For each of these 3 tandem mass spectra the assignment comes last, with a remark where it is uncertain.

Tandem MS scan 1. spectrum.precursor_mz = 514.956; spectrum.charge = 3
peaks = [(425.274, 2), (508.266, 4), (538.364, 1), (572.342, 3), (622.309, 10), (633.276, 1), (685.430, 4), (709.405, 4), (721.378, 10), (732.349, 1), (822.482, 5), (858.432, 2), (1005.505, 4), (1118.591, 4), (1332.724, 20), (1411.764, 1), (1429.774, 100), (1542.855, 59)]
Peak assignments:
| m/z | ion |
|---|---|
| 508.266 | y3 |
| 622.309 | y4 |
| 721.378 | y5 |
| 858.432 | y6 |
| 1005.505 | y7 |
| 1118.591 | y8 |
| 1332.724 | y9 |
| 1429.774 | y10 |
| 425.274 | b3 |
| 538.364 | b4 |
| 685.430 | b5 |
| 822.482 | b6 |
| 1542.855 | prec |
| 572.342 | internal-PK(+86.04)IF |
| 709.405 | internal-PK(+86.04)IFH |
Putative peptide: LPK(+86.04)IFHVNWFR (confidence 0.85)

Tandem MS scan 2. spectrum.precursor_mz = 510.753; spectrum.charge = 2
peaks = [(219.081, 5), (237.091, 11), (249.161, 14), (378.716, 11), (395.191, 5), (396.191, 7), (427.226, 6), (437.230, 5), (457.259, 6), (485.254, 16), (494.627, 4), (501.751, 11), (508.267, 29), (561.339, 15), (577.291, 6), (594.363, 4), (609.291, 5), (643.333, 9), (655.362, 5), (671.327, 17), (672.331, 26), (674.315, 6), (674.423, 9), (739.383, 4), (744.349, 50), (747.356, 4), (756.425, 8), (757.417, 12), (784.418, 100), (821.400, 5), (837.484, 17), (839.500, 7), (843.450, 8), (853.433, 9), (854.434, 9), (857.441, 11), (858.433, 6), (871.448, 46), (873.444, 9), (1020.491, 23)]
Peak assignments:
| m/z | ion |
|---|---|
| 237.091 | y2 |
| 744.349 | y6 |
| 857.441 | y7 |
| 485.254 | b4 |
| 671.327 | b5 |
| 784.418 | b6 |
| 871.448 | b7 |
| 219.081 | y2-18 |
| 853.433 | b7-18 |
| 427.226 | b7-18^2 |
| 249.161 | a2 |
| 457.259 | a4 |
| 643.333 | a5 |
| 756.425 | a6 |
| 843.450 | a7 |
| 501.751 | prec-18^2 |
| 437.230 | internal-HWL |
| 508.267 | internal-LAHW |
| 854.434 | b7-18 iso1 |
Putative peptide: YLAHWLSM (confidence 0.99)

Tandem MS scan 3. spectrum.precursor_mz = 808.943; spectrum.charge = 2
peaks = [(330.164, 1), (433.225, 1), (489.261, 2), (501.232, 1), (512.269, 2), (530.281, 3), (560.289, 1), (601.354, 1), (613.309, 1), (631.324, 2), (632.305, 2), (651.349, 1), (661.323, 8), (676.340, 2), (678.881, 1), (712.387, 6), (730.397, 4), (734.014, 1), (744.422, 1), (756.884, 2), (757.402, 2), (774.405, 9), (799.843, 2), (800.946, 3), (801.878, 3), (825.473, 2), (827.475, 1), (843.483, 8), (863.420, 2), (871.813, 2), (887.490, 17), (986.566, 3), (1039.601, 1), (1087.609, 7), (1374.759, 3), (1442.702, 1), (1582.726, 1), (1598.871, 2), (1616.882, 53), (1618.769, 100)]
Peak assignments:
| m/z | ion |
|---|---|
| 560.289 | y4 |
| 661.323 | y5 |
| 774.405 | y6 |
| 887.490 | y7 |
| 986.566 | y8 |
| 1087.609 | y9 |
| 1374.759 | y11 |
| 330.164 | b3 |
| 530.281 | b4 |
| 631.324 | b5 |
| 730.397 | b6 |
| 843.483 | b7 |
| 678.881 | y11-18^2 |
| 512.269 | b4-18 |
| 613.309 | b5-18 |
| 712.387 | b6-18 |
| 825.473 | b7-18 |
| 1039.601 | b9-18 |
| 1616.882 | prec |
Putative peptide: IESK(+72.02)TVIITQEQR (confidence 0.75)

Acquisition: Taxon: Mus musculus. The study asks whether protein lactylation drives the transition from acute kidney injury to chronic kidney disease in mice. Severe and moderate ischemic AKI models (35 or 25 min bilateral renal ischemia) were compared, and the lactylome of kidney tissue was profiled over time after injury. The protease here was trypsin. These spectra were measured on timsTOF Pro. These are deconvoluted peaks, so an ion of higher charge, the precursor included, can appear at its 1+ m/z.